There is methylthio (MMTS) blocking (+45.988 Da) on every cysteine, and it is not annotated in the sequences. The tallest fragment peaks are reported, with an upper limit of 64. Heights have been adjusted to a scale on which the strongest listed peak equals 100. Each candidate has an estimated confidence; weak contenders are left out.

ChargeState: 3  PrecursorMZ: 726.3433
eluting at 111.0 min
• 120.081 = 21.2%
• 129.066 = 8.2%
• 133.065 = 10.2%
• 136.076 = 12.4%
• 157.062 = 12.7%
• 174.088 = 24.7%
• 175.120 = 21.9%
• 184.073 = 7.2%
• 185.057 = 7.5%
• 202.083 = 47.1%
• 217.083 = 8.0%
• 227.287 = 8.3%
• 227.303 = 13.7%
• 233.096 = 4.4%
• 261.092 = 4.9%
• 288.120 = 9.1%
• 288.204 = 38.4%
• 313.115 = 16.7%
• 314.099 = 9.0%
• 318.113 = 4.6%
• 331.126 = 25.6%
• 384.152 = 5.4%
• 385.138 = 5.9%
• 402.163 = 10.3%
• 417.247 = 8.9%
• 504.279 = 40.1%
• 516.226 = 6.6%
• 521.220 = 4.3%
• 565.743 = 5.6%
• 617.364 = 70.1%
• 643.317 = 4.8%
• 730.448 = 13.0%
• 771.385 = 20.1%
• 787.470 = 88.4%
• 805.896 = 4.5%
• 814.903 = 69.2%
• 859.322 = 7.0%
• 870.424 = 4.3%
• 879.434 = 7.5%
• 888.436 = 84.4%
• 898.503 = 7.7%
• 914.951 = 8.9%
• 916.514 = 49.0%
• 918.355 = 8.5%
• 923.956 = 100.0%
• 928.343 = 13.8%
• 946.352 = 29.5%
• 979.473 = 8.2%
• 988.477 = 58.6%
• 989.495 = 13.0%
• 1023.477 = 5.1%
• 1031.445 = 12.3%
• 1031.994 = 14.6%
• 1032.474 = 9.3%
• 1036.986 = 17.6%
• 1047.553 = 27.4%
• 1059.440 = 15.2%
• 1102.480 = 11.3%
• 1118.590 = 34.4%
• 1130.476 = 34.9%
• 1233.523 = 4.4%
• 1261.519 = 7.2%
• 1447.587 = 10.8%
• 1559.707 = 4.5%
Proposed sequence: unassigned
Precursor neutral mass: 2176.008 Da

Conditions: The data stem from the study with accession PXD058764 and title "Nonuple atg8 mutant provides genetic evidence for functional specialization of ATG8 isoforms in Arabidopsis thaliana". The sample is from Arabidopsis thaliana. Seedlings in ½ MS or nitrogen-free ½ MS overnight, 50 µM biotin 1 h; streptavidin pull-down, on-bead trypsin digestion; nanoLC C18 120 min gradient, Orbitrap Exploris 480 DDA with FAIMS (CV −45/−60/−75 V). Conditions of this sample: strain: Col-0; material: seedlings, 7-day-old; extract: streptavidin pull-down of biotinylated proteins, on-bead trypsin digest. Protein cleavage by trypsin. The instrument was Orbitrap Exploris 480, and the fragmentation method was HCD.